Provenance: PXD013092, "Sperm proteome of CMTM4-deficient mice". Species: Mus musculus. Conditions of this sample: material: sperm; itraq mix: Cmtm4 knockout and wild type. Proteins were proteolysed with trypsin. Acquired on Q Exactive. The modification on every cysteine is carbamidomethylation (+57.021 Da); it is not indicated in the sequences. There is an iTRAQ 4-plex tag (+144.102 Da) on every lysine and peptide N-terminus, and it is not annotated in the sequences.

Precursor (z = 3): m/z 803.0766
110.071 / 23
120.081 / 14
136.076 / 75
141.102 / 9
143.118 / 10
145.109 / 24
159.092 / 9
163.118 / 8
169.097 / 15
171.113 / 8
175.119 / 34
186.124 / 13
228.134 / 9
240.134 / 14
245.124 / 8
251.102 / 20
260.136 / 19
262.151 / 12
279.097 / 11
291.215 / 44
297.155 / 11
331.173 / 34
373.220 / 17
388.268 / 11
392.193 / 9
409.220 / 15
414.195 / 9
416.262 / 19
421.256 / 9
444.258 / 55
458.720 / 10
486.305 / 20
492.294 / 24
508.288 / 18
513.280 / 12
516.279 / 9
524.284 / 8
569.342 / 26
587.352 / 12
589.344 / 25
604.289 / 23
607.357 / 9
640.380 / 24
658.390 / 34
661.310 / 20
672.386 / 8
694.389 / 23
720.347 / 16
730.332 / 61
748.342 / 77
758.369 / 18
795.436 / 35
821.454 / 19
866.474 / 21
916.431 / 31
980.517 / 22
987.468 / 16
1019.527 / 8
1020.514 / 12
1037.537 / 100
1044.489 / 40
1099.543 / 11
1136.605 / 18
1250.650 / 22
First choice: DAICGSPAAGLNVGNATSVVFSR (99%)
Molecular formula: C99[13C]3H167N30[15N]O34S
Matched intensity: 66%
Cleavages seen: 21 of 22
Precursor neutral mass: 2406.208 Da
Residues whose order the peaks leave open: P7-A8
Identified fragments:
1037.537 → y10
748.342 → b6
730.332 → b6-H2O
444.258 → b3
1044.489 → b10
795.436 → y7
331.173 → b2
175.119 → y1
916.431 → b8
589.344 → y5-H2O
145.109 → cleaved tag
694.389 → y6
604.289 → b4
980.517 → y9
1250.650 → y12
866.474 → y8
661.310 → b5
260.136 → b1
416.262 → a3
508.288 → y4
1136.605 → y11
987.468 → b9
720.347 → a6
169.097 → internal-PA
409.220 → y3
120.081 → imm(F)
240.134 → internal-PAA
1020.514 → y10-NH3
262.151 → y2
297.155 → internal-PAAG
143.118 → internal-GL-CO
141.102 → internal-PA-CO
607.357 → y5
228.134 → internal-LN
392.193 → y3-NH3
245.124 → y2-NH3
1019.527 → y10-H2O
171.113 → internal-GL
524.284 → internal-PAAGLN